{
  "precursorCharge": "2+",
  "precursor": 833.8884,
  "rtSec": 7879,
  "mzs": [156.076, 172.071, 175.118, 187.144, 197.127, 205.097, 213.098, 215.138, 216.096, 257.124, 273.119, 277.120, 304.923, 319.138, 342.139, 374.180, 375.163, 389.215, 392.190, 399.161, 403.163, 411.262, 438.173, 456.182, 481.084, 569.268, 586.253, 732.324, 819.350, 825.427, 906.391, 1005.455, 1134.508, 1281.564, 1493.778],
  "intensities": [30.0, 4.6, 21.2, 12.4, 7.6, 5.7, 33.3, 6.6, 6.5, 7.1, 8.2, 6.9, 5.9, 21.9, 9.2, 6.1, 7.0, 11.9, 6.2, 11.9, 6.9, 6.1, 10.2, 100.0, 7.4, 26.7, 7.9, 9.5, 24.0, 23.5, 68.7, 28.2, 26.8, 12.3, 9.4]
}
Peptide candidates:
* LTNGFEVSSYIGGEGH, firm
Mods: none; Formula: C73H107N19O26; Calculated mass: 1665.7635 Da; Share of listed intensity explained: 78%; Specificity: one end was not made by the enzyme
Ion assignments:
y1: 156.08
y2: 213.10
y3: 342.14
y4: 399.16
y5: 456.18
y6: 569.27
y7: 732.32
y8: 819.35
y9: 906.39
y10: 1005.46
y11: 1134.51
y12: 1281.56
b2: 215.14
y5-H2O: 438.17
b2-H2O: 197.13
a2: 187.14
internal-NG: 172.07
internal-GF: 205.10
internal-TN: 216.10
internal-TNG: 273.12
internal-NGF: 319.14

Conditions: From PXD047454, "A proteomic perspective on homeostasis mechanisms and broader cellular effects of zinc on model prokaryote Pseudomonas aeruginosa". The origin of the sample is Pseudomonas aeruginosa PAO1. The enzyme used for digestion was trypsin. For these measurements the instrument was Q Exactive.